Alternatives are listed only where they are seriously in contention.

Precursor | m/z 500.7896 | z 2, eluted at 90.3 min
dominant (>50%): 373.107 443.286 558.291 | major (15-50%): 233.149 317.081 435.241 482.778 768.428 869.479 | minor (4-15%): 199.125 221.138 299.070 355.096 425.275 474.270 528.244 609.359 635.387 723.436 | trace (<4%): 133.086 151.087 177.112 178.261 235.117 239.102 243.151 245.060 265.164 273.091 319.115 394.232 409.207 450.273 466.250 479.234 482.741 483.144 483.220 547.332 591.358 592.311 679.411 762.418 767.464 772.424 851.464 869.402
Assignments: 233.149 y2, 443.286 y4, 558.291 b5, 768.428 b7, 869.479 b8, 425.275 y4-H2O, 772.424 y7-H2O, 851.464 b8-H2O
Hits:
- LPEAFPITL (confidence 90%)
Modified residues: none; Molecular formula: C49H77N9O13; Theoretical neutral mass: 999.5641 Da; Backbone bonds with an ion: 3 of 8; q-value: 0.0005; Protein match: Deubiquitinating protein VCPIP1 (VCPIP1, Q96JH7); Protein positions: 588-596; Stretches of unproven order: L1-F5, P6-I7

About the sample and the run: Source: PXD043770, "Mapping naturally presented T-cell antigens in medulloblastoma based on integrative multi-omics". The sample was taken from Homo sapiens. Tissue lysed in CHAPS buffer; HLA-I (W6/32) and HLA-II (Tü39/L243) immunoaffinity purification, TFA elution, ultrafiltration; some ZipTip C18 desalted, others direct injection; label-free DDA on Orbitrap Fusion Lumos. Experimental condition: material: brain tumor tissue; clinical group: medulloblastoma; extract: HLA class I immunoprecipitation (W6/32). Protease: none. MS/MS on Orbitrap Fusion Lumos, fragmentation by CID.